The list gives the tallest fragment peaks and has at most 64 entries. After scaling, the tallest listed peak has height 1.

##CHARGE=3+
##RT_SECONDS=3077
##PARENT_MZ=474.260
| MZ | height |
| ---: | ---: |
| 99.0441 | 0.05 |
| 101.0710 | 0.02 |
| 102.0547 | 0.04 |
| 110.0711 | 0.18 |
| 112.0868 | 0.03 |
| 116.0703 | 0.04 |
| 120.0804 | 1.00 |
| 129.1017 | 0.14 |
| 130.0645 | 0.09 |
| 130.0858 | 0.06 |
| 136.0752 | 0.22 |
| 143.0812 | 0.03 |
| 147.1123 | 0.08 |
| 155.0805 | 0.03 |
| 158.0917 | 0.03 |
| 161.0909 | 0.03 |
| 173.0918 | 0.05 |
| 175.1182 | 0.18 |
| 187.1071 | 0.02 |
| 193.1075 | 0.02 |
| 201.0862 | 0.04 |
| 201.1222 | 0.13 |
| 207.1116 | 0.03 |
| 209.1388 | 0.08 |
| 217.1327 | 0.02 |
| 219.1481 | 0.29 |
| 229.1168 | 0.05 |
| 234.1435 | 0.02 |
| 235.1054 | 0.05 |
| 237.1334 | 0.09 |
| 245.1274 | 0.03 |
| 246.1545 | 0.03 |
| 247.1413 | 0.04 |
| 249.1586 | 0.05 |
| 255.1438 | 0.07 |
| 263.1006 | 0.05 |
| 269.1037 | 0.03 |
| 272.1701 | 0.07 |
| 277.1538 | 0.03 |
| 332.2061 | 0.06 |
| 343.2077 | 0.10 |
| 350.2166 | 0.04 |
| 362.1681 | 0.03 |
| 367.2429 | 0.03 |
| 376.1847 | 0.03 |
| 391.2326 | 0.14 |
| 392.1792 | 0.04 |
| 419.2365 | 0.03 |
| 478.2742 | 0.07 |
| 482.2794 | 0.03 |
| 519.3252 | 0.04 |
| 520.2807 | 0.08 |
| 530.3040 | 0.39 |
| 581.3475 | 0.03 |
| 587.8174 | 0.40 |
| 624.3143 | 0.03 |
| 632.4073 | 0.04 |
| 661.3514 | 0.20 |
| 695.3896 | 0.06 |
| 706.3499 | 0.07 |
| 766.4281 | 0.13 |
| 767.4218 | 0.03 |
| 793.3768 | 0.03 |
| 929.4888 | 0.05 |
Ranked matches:
1. VFDLYANVRPAR: 99%
PTMs: none
Share of listed intensity explained: 65%
Cleavages seen: 6 of 11
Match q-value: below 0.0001
Protein: Isocitrate dehydrogenase [NAD] catalytic subunit 5, mitochondrial (IDH, A0A0K2GFJ5)
Position in protein: 89-100
Precursor neutral mass: 1419.758 Da
Annotation: 112.09 is immonium R-17, 120.08 is immonium F, 136.08 is immonium Y, 158.09 is y1-17, 175.12 is y1, 201.12 is internal DL-28, 207.11 is internal YA-28, 219.15 is a2, 229.12 is internal DL, 235.11 is internal YA, 246.15 is y2, 247.14 is b2, 249.16 is internal LY-28, 263.10 is internal FD, 277.15 is internal LY, 343.21 is y3, 362.17 is b3, 376.18 is internal FDL, 392.18 is internal DLY, 482.28 is y4-17, 530.30 is y9(2+), 581.35 is y5-17, 587.82 is y10(2+), 661.35 is y11(2+), 695.39 is y6-17, 766.43 is y7-17, 929.49 is y8-17
Further peaks fit a co-eluting peptide: HVLQFSGETFPR (3+, m/z 473.24): 237.13 is b2, 272.17 is y2, 350.22 is b3, 419.24 is y3, 478.27 is b4, 706.35 is y6, 793.38 is y7

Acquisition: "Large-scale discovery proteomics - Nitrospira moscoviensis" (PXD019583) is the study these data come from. Sample: Nitrospira moscoviensis. The sample: run type: fraction series; strain: M-1; genome: NZ_CP011801.1; material: cells; medium: NOB mineral salts medium with nitrite; setting: membrane bioreactor, steady state; extract: soluble protein fraction, high pH reversed-phase fractionated; fraction: high pH fraction 6. Proteolysis: trypsin. Mass spectrometer used: Q Exactive.